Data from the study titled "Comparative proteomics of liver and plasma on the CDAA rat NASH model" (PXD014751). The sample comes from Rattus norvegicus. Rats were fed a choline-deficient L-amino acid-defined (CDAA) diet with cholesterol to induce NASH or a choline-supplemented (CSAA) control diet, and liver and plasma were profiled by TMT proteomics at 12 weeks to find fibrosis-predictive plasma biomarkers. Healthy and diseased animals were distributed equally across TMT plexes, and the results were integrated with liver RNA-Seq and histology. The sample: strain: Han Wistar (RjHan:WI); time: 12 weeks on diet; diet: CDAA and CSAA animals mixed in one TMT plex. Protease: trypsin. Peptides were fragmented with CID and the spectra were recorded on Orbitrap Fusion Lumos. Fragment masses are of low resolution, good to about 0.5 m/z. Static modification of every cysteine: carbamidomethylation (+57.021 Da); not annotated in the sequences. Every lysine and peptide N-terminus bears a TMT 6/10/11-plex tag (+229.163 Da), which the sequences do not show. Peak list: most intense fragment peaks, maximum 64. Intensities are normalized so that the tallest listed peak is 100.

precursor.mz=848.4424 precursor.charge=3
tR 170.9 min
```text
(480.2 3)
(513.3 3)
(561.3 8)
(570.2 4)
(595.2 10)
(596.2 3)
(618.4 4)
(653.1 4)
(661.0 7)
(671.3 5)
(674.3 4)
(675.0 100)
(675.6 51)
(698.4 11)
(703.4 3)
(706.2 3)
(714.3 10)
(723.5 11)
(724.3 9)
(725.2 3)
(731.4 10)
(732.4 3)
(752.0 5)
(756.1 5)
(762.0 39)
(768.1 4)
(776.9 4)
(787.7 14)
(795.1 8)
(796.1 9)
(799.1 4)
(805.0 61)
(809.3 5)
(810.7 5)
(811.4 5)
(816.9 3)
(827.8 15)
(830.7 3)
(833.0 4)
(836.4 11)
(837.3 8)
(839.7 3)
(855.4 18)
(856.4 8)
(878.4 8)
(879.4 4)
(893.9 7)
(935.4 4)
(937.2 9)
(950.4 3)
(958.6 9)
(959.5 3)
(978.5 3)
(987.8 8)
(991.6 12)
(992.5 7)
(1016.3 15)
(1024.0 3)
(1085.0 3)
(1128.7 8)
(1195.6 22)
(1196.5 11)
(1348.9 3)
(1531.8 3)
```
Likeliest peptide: AMEGIFIKPGADPSTGHDEL - 99%
Modifications: only the fixed ones
Chemical formula: C107[13C]8H181N25[15N]2O35S
Theoretical neutral mass: 2542.3143 Da
Precursor mass error: -3.5 ppm
Explained intensity: 63%
Bond coverage: 14 of 19
Organism: Rattus norvegicus
Ion assignments:
m/z 675.0: b8(2+)
m/z 805.0: b19(3+)
m/z 762.0: b18(3+)
m/z 1195.6: y12
m/z 855.4: y8
m/z 1016.3: b16(2+)
m/z 787.7: b11(2+)
m/z 991.6: b7
m/z 836.4: b12-NH3(2+) or b12-H2O(2+)
m/z 723.5: b9(2+) or b17(3+)
m/z 1196.5: y12 13C
m/z 731.4: b5
m/z 937.2: b14(2+)
m/z 878.4: b6
m/z 856.4: y8 13C
m/z 561.3: b3
m/z 987.8: b15(2+)
m/z 992.5: b7 13C
m/z 671.3: y6
m/z 752.0: b10(2+)
m/z 618.4: b4
m/z 879.4: b6 13C
m/z 776.9: y13(2+)
m/z 570.2: y5
m/z 513.3: y4
m/z 1348.9: b8
m/z 732.4: b5 13C
m/z 978.5: b15-H2O(2+)
m/z 703.4: a5